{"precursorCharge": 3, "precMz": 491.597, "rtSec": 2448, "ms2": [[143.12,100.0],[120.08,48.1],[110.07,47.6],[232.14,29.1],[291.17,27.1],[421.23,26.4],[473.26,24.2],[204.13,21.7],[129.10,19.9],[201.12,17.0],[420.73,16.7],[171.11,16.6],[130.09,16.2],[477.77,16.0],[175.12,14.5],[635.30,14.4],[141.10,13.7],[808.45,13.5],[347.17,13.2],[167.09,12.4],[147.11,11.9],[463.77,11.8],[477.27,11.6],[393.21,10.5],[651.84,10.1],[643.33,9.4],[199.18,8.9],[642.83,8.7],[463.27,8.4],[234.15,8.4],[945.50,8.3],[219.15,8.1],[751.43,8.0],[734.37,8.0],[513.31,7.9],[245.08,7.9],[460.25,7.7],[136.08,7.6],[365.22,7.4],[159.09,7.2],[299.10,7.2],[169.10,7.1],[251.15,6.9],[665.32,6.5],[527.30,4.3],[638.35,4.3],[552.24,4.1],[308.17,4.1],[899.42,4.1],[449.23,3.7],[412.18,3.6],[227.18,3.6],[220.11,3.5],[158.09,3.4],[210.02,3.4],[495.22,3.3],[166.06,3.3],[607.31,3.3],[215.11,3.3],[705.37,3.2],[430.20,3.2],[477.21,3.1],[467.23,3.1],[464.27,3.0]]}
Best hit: no confident match
Measured neutral mass: 1471.769 Da

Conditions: Material from Homo sapiens was analysed. Recorded for this sample: strain: HEK293T; material: cells; treatment: paclitaxel (mitotic arrest); time: mitosis; medium: DMEM with 10% fetal bovine serum; extract: anti-FLAG immunoprecipitation, in-gel digest. The digesting enzyme was trypsin. The instrument was Q Exactive HF, and the fragmentation method was HCD.